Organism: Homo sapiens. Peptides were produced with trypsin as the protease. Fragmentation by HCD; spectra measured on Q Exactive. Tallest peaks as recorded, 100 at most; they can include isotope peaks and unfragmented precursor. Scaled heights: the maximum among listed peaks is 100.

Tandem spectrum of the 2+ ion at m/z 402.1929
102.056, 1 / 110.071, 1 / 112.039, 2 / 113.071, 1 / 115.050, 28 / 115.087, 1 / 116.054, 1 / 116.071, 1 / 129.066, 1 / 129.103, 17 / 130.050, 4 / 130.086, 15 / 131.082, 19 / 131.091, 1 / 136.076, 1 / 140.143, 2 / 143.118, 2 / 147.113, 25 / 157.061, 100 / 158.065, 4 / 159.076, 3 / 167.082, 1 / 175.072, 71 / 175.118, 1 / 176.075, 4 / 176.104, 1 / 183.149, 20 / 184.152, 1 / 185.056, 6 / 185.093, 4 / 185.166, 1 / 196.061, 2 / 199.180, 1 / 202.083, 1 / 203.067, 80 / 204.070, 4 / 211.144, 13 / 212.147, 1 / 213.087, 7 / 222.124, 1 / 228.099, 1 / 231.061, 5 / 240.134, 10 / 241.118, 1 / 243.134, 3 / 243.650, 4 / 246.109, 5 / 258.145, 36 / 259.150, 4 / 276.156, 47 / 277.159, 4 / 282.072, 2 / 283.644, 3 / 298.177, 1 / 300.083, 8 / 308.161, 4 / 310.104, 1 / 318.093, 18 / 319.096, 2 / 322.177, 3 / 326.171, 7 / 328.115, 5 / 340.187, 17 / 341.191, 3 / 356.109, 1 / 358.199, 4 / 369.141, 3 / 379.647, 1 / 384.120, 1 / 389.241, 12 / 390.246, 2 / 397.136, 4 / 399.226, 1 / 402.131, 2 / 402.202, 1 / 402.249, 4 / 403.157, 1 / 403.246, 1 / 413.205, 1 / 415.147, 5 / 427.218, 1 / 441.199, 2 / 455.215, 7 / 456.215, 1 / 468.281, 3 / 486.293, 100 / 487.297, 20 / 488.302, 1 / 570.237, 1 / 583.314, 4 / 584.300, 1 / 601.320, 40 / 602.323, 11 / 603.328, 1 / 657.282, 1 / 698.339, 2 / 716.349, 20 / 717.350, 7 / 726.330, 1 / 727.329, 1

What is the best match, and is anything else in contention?
  SDDPIEK [confident]

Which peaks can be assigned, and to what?
- imm(E), 102.056
- y1-H2O+, 129.103
- y1-NH3+, 130.086
- y1-NH3+ M+1, 131.091
- y1+, 147.113
- a2+, 175.072
- a2+ M+1, 176.075
- int PI-CO, 183.149
- int PI-CO M+1, 184.152
- b2-H2O+, 185.056
- int DP-CO, 185.093
- b2+, 203.067
- b2+ M+1, 204.070
- int PI, 211.144
- int PI M+1, 212.147
- int DP, 213.087
- int DD, 231.061
- int IE, 243.134
- y4++, 243.650
- y2-H2O+, 258.145
- y2-H2O+ M+1, 259.150
- y2+, 276.156
- y2+ M+1, 277.159
- b3-H2O+, 300.083
- b3+, 318.093
- b3+ M+1, 319.096
- int PIE-H2O, 322.177
- int DPI, 326.171
- int DDP, 328.115
- int PIE, 340.187
- int PIE M+1, 341.191
- y3+, 389.241
- y3+ M+1, 390.246
- b4-H2O+, 397.136
- b4+, 415.147
- int DDPI, 441.199
- int DPIE, 455.215
- int DPIE M+1, 456.215
- y4-H2O+, 468.281
- y4+, 486.293
- y4+ M+1, 487.297
- y4+ M+2, 488.302
- y5-H2O+, 583.314
- y5+, 601.320
- y5+ M+1, 602.323
- y5+ M+2, 603.328
- y6-H2O+, 698.339
- y6+, 716.349
- y6+ M+1, 717.350

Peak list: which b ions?
b2, b3 and b4.

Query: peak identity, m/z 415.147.
m/z 415.147 is assigned as b4+, that is, the first 4 residues (SDDP), charge 1+.

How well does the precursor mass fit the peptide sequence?
Calculated m/z 402.1927 implies an error of +0.5 ppm.

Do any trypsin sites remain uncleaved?
No.